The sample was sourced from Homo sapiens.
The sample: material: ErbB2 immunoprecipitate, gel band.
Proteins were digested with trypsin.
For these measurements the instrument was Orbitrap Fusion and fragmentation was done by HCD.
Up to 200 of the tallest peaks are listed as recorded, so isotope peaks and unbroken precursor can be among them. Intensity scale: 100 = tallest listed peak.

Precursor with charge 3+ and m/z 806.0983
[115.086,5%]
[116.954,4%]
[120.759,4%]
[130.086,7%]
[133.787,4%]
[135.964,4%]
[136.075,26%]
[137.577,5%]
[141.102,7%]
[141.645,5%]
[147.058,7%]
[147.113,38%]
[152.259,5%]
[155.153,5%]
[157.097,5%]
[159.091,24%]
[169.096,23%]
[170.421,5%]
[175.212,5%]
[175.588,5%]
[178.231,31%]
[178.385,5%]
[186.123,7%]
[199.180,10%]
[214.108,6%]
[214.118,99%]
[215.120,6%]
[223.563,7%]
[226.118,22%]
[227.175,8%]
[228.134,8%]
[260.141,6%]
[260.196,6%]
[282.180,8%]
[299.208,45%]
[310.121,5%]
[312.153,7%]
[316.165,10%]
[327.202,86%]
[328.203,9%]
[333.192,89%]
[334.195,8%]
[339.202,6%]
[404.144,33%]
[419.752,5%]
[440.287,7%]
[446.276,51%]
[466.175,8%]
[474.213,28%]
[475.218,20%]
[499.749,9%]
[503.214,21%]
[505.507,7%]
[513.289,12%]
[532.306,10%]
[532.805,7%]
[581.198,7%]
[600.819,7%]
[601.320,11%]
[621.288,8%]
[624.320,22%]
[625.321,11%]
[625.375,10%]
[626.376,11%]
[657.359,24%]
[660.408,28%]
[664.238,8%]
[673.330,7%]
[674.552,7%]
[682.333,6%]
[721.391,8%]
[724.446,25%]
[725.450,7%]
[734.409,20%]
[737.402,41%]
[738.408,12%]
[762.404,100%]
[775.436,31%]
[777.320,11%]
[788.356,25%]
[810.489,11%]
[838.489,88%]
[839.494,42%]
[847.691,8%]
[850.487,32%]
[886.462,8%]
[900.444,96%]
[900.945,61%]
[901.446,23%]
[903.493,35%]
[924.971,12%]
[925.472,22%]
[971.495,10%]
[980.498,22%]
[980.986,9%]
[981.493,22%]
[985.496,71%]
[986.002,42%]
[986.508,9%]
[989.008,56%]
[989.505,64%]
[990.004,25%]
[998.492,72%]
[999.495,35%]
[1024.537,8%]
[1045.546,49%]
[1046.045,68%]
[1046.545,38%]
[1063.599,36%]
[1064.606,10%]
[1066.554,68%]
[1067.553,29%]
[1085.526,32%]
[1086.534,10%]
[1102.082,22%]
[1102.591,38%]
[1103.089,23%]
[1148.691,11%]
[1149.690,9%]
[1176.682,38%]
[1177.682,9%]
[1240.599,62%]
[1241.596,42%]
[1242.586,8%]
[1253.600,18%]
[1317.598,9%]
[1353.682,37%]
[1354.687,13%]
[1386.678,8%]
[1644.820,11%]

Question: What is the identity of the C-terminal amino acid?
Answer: The residue is lysine (K).

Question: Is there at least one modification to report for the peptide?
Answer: Yes. To report: propionamide on C12.

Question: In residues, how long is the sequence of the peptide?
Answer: 20 residues in total.

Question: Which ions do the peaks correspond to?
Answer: 130.086 -> y1-NH3; 136.075 -> immonium Y; 147.113 -> y1; 157.097 -> GV internal; 159.091 -> immonium W; 186.123 -> a3; 199.180 -> LI-CO internal; 214.118 -> b3; 215.120 -> b3 13C; 226.118 -> PQ internal; 227.175 -> LI internal; 299.208 -> a4; 316.165 -> y2-NH3; 327.202 -> b4; 328.203 -> b4 13C; 333.192 -> y2; 334.195 -> y2 13C; 339.202 -> PQL internal; 419.752 -> b8^2+; 440.287 -> b5; 446.276 -> y3; 466.175 -> C[+71.0371]YQ internal; 532.306 -> b10^2+; 532.805 -> b10^2+ 13C; 581.198 -> C[+71.0371]YQD internal; 660.408 -> y5; 724.446 -> b7; 725.450 -> b7 13C; 775.436 -> y6; 810.489 -> a8; 838.489 -> b8; 839.494 -> b8 13C; 886.462 -> y7-NH3; 903.493 -> y7; 924.971 -> y14^2+; 925.472 -> y14^2+ 13C; 980.498 -> y15-NH3^2+; 989.008 -> y15^2+; 989.505 -> y15^2+ 13C; 990.004 -> y15^2+ 13C2; 1045.546 -> y16^2+; 1046.045 -> y16^2+ 13C; 1046.545 -> y16^2+ 13C2; 1063.599 -> b10; 1064.606 -> b10 13C; 1066.554 -> y8; 1067.553 -> y8 13C; 1102.082 -> y17^2+; 1102.591 -> y17^2+ 13C; 1103.089 -> y17^2+ 13C2; 1148.691 -> a11; 1149.690 -> a11 13C; 1176.682 -> b11; 1177.682 -> b11 13C; 1240.599 -> y9; 1241.596 -> y9 13C; 1353.682 -> y10; 1354.687 -> y10 13C

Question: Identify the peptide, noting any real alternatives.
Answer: GGVLIQRNPQLC[+71.0371]YQDTILWK
P(correct): 90%